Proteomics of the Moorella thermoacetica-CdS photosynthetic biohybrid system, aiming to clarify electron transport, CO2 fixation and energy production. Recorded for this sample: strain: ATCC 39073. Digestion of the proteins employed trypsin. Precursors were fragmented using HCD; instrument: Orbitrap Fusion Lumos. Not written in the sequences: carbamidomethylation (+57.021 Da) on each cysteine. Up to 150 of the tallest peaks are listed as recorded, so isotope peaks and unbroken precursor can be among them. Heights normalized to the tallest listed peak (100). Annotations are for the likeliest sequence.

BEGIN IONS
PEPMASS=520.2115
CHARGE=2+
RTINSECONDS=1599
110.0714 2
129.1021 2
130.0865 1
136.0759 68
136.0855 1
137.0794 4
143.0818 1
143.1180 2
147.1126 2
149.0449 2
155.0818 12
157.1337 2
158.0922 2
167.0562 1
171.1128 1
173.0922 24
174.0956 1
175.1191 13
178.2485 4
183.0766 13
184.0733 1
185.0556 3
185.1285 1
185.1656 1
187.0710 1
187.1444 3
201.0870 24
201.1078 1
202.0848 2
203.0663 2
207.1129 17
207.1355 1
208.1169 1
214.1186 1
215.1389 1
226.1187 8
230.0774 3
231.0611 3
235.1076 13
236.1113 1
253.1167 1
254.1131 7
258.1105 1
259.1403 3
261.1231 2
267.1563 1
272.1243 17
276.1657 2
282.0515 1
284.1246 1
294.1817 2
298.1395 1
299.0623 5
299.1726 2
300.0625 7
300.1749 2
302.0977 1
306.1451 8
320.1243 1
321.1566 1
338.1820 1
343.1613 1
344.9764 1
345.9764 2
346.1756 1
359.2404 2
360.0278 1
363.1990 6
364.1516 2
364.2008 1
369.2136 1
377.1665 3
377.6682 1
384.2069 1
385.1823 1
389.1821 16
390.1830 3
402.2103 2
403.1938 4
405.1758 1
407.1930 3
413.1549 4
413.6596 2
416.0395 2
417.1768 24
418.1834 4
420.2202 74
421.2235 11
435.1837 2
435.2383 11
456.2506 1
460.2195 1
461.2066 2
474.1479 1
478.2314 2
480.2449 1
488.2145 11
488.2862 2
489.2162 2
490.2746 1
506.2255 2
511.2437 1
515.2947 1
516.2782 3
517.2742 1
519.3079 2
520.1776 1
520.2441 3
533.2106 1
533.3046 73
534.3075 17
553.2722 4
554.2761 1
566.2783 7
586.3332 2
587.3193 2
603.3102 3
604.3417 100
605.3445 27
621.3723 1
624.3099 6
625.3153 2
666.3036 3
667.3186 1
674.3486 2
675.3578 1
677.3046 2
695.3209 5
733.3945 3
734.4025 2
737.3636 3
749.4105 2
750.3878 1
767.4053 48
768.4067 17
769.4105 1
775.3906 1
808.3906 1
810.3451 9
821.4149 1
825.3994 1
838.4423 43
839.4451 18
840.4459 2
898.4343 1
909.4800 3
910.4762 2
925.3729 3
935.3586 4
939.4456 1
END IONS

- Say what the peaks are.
  136.0759: imm Y, 137.0794: imm Y iso1, 158.0922: y1-NH3, 175.1191: y1, 202.0848: a2, 230.0774: b2, 321.1566: y2-NH3, 338.1820: y2, 435.2383: y3, 474.1479: b4, 566.2783: y4, 677.3046: y5-H2O, 695.3209: y5, 810.3451: y6, 925.3729: y7

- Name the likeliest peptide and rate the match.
  1. NDDEMPYR (very high)
Probably mixed in: EAAYALGSTR (2+), giving 201.0870: b2, 272.1243: b3, 276.1657: y2, 363.1990: y3, 420.2202: y4, 506.2255: b5, 533.3046: y5, 604.3417: y6, 767.4053: y7, 838.4423: y8, 909.4800: y9